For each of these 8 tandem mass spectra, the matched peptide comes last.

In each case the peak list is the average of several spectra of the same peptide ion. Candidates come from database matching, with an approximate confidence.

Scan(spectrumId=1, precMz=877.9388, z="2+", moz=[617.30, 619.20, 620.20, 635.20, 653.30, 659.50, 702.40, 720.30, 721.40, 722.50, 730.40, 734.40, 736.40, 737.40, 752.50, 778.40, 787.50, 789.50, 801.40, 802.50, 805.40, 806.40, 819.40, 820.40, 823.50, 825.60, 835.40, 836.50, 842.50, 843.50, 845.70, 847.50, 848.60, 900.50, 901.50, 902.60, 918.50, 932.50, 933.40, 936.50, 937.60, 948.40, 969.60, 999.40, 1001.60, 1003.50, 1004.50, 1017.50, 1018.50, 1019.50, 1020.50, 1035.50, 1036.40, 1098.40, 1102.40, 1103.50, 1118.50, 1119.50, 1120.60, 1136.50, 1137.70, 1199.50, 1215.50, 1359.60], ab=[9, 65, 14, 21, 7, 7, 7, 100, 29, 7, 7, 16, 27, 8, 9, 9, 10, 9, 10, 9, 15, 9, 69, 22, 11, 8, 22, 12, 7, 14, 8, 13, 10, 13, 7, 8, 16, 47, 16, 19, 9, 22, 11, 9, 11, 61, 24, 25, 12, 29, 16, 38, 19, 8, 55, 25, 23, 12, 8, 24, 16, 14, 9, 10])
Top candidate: M[Oxidation]FTGSIVAIVTPMDEK, secure
PTMs: oxidation on M1 | Chemical formula: C77H127N17O25S2
What each peak is:
ion	m/z
y6	720.30
y7	819.40
y5	619.20
y9	1003.50
y10	1102.40
y8	932.50
b10	1035.50
y6 iso1	721.40
b10-H2O	1017.50
y10 iso1	1103.50
y9 iso1	1004.50
b11	1136.50
b11-H2O	1118.50
y7 iso1	820.40
b6-H2O	635.20
b9	936.50
b10 iso1	1036.40
b9-H2O	918.50
b7-H2O	734.40
y8 iso1	933.40
b11 iso1	1137.70
b8-H2O	805.40
y5 iso1	620.20
b10-H2O iso1	1018.50
b11-H2O iso1	1119.50
b8	823.50
y13	1359.60
y7-H2O	801.40
b8-H2O iso1	806.40
y11 or b12-H2O	1215.50
b9 iso1	937.60
b6	653.30
y6-H2O	702.40

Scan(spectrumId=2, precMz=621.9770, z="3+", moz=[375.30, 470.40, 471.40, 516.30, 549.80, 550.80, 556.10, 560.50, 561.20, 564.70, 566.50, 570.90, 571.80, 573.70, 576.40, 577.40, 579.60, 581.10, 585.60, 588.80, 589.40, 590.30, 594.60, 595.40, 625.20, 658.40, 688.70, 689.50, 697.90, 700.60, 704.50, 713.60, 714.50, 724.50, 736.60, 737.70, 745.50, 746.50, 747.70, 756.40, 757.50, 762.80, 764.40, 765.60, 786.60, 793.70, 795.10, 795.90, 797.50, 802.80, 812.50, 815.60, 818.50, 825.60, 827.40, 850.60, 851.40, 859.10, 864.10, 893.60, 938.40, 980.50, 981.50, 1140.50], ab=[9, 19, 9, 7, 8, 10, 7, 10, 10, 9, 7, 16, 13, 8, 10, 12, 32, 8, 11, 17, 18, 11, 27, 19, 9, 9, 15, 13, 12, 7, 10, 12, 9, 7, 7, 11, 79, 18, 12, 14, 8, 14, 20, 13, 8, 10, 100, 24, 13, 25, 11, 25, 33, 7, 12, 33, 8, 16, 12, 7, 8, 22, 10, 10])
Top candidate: M[Oxidation]QVLHVC[Carbamidomethyl]SEM[Oxidation]FPLLK, secure
PTMs: oxidation on M1, carbamidomethylation on C7 and oxidation on M10 | Chemical formula: C82H134N20O23S3
What each peak is:
ion	m/z
y13²⁺	795.10
y12²⁺	745.50
b14-H2O²⁺ or y14-NH3²⁺	850.60
b13²⁺	802.80
y8	980.50
y6	764.40
y4	470.40
y14²⁺	859.10
y9²⁺	570.90
y11²⁺ or b11-H2O²⁺	688.70
b11²⁺	697.90
y9	1140.50
y8 iso1	981.50
b9²⁺	550.80
b5	625.20
b3	375.30
b6	724.50
y7	893.60
y12-H2O²⁺	736.60

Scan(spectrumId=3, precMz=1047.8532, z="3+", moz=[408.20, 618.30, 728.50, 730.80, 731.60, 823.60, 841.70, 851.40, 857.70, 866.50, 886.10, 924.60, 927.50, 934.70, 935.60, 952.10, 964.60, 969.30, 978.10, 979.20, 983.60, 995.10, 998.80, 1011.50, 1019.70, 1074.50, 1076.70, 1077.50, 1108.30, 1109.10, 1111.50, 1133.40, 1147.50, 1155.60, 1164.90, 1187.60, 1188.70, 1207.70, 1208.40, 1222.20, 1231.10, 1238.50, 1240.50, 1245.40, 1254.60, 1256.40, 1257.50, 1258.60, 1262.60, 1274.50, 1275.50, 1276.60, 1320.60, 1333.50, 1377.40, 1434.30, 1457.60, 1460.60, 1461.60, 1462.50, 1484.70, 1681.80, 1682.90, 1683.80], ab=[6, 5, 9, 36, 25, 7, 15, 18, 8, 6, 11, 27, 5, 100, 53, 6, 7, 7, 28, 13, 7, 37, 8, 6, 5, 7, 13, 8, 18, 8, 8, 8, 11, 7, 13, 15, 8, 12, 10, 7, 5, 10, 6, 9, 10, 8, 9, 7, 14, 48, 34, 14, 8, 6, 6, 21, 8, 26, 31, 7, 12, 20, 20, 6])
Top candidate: LATMSNPVLM[Oxidation]LSPGPGVPSEAGC[Carbamidomethyl]MPELLTR, probable
PTMs: oxidation on M10 and carbamidomethylation on C23 | Chemical formula: C134H225N35O43S4
What each peak is:
ion	m/z
y18²⁺	934.70
b12	1274.50
y13²⁺	730.80
b12 iso1	1275.50
y19²⁺	978.10
b19-H2O²⁺	924.60
y13	1460.60
b17	1681.80
b17 iso1	1682.90
y21²⁺	1108.30
b11	1187.60
b17²⁺	841.70
y11	1276.60
y24²⁺	1262.60
y22²⁺	1164.90
b29²⁺	1484.70
b24²⁺	1207.70
y17²⁺	886.10
y10	1147.50
b12-NH3	1257.50
y6	728.50
y16²⁺	857.70
b26²⁺	1320.60
b11 iso1	1188.70
y22-H2O²⁺	1155.60
b10	1074.50
b27²⁺	1377.40
b9	927.50
b6	618.30

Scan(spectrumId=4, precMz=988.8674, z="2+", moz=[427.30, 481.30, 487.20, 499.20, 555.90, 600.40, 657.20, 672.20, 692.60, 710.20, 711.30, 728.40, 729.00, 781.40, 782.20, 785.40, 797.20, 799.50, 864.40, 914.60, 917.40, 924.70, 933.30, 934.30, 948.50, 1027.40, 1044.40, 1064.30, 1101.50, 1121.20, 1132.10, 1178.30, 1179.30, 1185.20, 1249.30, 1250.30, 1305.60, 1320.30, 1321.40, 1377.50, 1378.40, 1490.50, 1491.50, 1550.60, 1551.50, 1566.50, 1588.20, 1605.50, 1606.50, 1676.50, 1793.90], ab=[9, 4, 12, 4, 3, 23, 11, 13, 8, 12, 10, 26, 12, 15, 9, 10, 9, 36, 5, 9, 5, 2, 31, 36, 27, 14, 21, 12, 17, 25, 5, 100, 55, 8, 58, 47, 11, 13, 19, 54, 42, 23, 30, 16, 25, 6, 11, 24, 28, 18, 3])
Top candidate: NDAADLGAAGGMGGM[Oxidation]GGM[Oxidation]GGM[Oxidation]M, probable; else NDAADLGAAGGMGGM[Oxidation]GGMGGM[Oxidation]M[Oxidation], outside chance
PTMs: oxidation on M15, oxidation on M18 and oxidation on M21 | Chemical formula: C73H121N23O31S5
What each peak is under the best match:
ion	m/z
y13	1178.30
y14	1249.30
y13 iso1	1179.30
y16	1377.50
y14 iso1	1250.30
y16 iso1	1378.40
b9	799.50
y10	933.30
b19-NH3	1606.50
b8	728.40
y12	1121.20
y18	1605.50
y17	1490.50
b6	600.40
b12	1044.40
y19	1676.50
b13	1101.50
b9-H2O	781.40
b12-NH3	1027.40
y15	1320.30
y7	672.20
b8-H2O	710.20
y11	1064.30
b5	487.20
b15	1305.60
b7	657.20
b18	1566.50

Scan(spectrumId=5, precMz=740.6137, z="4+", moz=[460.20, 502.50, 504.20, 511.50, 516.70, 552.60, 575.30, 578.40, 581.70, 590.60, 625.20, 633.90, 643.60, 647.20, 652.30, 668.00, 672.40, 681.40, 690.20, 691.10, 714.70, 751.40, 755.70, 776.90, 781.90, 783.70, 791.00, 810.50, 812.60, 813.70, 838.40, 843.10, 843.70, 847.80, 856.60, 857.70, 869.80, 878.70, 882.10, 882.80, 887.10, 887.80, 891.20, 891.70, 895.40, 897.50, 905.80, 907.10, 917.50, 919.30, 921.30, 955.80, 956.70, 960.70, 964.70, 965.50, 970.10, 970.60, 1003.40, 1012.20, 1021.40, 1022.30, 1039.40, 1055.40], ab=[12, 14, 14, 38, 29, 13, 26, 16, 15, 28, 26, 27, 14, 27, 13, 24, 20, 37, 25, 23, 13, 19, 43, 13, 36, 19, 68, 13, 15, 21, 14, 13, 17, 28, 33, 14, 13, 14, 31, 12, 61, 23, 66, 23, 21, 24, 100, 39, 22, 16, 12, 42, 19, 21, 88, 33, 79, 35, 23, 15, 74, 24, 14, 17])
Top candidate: HLSPDGSGPALFSLANM[Oxidation]VKPGTFDPEMK, probable
PTMs: oxidation on M17 | Chemical formula: C131H203N33O41S2
What each peak is:
ion	m/z
b18²⁺	905.80
y17²⁺	964.70
b19²⁺	970.10
y9	1021.40
y14²⁺	791.00
y16²⁺	891.20
y9²⁺	511.50
y18³⁺ or b14-H2O²⁺	681.40
b17²⁺	856.60
b13²⁺	633.90
y9 iso1	1022.30
b8	751.40
b10	919.30
y4	504.20

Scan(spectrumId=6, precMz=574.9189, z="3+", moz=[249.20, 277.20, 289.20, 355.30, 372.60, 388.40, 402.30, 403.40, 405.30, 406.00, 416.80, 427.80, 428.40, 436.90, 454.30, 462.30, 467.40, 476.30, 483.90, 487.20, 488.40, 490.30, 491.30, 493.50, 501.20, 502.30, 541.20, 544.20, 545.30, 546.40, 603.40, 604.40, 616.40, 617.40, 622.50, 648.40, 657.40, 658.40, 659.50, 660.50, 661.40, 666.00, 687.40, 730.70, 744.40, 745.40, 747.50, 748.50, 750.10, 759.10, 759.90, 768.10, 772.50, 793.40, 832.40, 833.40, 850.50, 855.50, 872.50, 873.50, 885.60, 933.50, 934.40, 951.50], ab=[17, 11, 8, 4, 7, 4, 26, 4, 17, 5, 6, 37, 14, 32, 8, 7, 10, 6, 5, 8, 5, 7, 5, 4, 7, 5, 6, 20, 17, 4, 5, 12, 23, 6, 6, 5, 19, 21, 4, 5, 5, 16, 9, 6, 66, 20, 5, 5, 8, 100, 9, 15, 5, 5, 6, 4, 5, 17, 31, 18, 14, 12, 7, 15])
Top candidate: GMGESNPVTGNTCDNVK, probable
PTMs: none | Chemical formula: C67H111N21O28S2
What each peak is:
ion	m/z
y15-H2O²⁺	759.10
b9²⁺	436.90
y13-H2O²⁺	666.00
y9	951.50
y15²⁺	768.10
b9-H2O²⁺	428.40
y9-H2O²⁺	467.40
b5	462.30
y9²⁺	476.30
b8	772.50
y7	793.40
y8	850.50

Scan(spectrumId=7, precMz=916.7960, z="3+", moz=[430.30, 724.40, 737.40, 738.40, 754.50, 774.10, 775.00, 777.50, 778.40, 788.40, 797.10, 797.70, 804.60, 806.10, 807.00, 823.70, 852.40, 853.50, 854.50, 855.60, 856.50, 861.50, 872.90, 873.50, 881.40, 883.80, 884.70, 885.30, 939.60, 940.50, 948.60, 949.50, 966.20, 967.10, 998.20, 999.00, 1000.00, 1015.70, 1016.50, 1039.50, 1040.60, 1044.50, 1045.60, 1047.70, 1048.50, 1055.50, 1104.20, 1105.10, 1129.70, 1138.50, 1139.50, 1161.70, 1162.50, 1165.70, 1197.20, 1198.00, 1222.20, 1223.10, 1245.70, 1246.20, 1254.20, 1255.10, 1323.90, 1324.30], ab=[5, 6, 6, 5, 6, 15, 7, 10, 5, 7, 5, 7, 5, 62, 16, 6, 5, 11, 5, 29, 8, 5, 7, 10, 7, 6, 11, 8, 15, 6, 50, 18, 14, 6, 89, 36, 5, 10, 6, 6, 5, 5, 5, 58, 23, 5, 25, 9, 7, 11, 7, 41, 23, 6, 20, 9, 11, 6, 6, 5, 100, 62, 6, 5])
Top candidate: LQNADLVVWVGPEM[Oxidation]EAFM[Oxidation]QKPVSK, probable
PTMs: oxidation on M14 and oxidation on M18 | Chemical formula: C123H194N30O37S2
What each peak is:
ion	m/z
y22²⁺	1254.20
y17²⁺	998.20
y14²⁺	806.10
y18²⁺	1047.70
y16²⁺	948.60
y20²⁺	1161.70
y15²⁺	855.60
y19²⁺	1104.20
y21²⁺	1197.20
y16-H2O²⁺	939.60
b8	853.50
b10	1138.50
y13²⁺	777.50
b16²⁺	885.30
b10 iso1	1139.50
b7-NH3	737.40
b9	1039.50
b7	754.50
b8 iso1	854.50
y4	430.30
b9 iso1	1040.60

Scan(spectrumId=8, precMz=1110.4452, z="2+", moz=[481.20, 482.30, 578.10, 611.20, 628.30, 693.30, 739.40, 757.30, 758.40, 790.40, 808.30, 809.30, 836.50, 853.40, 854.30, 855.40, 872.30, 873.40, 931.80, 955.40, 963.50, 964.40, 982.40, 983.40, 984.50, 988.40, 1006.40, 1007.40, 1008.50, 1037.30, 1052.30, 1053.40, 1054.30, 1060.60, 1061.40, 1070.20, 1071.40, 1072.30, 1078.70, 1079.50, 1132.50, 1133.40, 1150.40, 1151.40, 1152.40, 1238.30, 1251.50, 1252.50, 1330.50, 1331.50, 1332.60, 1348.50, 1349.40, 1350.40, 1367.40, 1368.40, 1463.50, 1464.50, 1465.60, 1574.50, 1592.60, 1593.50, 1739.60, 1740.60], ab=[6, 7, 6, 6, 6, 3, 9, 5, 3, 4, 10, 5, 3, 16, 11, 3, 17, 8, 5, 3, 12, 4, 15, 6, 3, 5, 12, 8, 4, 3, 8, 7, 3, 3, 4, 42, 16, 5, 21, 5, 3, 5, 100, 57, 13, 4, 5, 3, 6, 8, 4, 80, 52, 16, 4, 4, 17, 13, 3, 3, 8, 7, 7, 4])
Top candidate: M[Oxidation]FWM[Oxidation]EDPTPAENQEC[Carbamidomethyl]FR, secure
PTMs: oxidation on M1, oxidation on M4 and carbamidomethylation on C15 | Chemical formula: C95H134N24O32S3
What each peak is:
ion	m/z
y9	1150.40
y11	1348.50
y9 iso1	1151.40
y11 iso1	1349.40
b8	1070.20
b6	872.30
y12 or b12-H2O	1463.50
y6	853.40
y7	982.40
y15²⁺	963.50
y5	739.40
b6 iso1	873.40
y11-NH3	1331.50
b8-H2O	1052.30
y14	1739.60
y3	482.30
b4	628.30
b3	481.20
y7 iso1	983.40
y11-H2O	1330.50
y4	611.20
b5	757.30
y10	1251.50
y9-NH3	1133.40
y14 iso1	1740.60
b10	1238.30
y11-NH3 iso1	1332.60
b11	1367.40
b11 iso1	1368.40
y10 iso1	1252.50
b5 iso1	758.40
y9-H2O	1132.50

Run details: The biological material was derived from Escherichia coli. Tandem mass spectra were obtained by CID. Expect fragment mass errors of up to 0.5 m/z.